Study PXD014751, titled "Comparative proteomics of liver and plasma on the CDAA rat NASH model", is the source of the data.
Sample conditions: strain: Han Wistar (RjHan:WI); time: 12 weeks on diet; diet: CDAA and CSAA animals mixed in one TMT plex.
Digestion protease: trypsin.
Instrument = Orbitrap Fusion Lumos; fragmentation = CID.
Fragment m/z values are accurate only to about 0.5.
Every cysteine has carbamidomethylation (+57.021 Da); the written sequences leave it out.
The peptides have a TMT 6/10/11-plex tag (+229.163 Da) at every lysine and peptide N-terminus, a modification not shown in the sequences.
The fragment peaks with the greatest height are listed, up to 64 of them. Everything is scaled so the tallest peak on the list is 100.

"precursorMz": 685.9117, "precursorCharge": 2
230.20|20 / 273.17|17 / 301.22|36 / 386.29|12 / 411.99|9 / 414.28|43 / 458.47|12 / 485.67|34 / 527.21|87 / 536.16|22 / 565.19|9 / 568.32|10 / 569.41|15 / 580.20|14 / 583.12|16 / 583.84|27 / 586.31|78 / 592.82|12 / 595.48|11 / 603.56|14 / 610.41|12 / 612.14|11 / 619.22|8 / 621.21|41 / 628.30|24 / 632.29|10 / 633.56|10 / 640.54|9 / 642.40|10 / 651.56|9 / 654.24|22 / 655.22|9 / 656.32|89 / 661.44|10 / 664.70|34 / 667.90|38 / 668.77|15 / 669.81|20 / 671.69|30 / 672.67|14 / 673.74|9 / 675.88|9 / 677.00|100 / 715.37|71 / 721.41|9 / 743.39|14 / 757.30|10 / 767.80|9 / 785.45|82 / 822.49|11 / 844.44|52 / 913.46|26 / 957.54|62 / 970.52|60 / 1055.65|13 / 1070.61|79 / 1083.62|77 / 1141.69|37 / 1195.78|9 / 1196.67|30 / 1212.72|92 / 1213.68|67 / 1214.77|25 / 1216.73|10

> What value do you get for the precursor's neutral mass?
1369.809 Da, calculated as (m/z − 1.00728) × 2.

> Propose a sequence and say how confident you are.
ALLEEQGLIR (99%)

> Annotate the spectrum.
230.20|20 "?" / 273.17|17 "a1" / 301.22|36 "b1" / 386.29|12 "a2" / 411.99|9 "?" / 414.28|43 "b2" / 458.47|12 "?" / 485.67|34 "?" / 527.21|87 "b3" / 536.16|22 "?" / 565.19|9 "?" / 568.32|10 "?" / 569.41|15 "?" / 580.20|14 "?" / 583.12|16 "?" / 583.84|27 "?" / 586.31|78 "y5" / 592.82|12 "?" / 595.48|11 "?" / 603.56|14 "?" / 610.41|12 "?" / 612.14|11 "?" / 619.22|8 "?" / 621.21|41 "?" / 628.30|24 "?" / 632.29|10 "?" / 633.56|10 "?" / 640.54|9 "?" / 642.40|10 "?" / 651.56|9 "?" / 654.24|22 "?" / 655.22|9 "?" / 656.32|89 "b4" / 661.44|10 "?" / 664.70|34 "?" / 667.90|38 "?" / 668.77|15 "?" / 669.81|20 "?" / 671.69|30 "?" / 672.67|14 "?" / 673.74|9 "?" / 675.88|9 "?" / 677.00|100 "prec-H2O++" / 715.37|71 "y6" / 721.41|9 "?" / 743.39|14 "?" / 757.30|10 "?" / 767.80|9 "?" / 785.45|82 "b5" / 822.49|11 "?" / 844.44|52 "y7" / 913.46|26 "b6" / 957.54|62 "y8" / 970.52|60 "b7" / 1055.65|13 "a8" / 1070.61|79 "y9" / 1083.62|77 "b8" / 1141.69|37 "?" / 1195.78|9 "?" / 1196.67|30 "b9" / 1212.72|92 "?" / 1213.68|67 "?" / 1214.77|25 "?" / 1216.73|10 "?"

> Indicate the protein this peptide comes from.
Phosphoenolpyruvate carboxykinase [GTP], mitochondrial (Pck2, F1LQJ7), residues 102 to 111 (not unique: other genes encoding it, 1).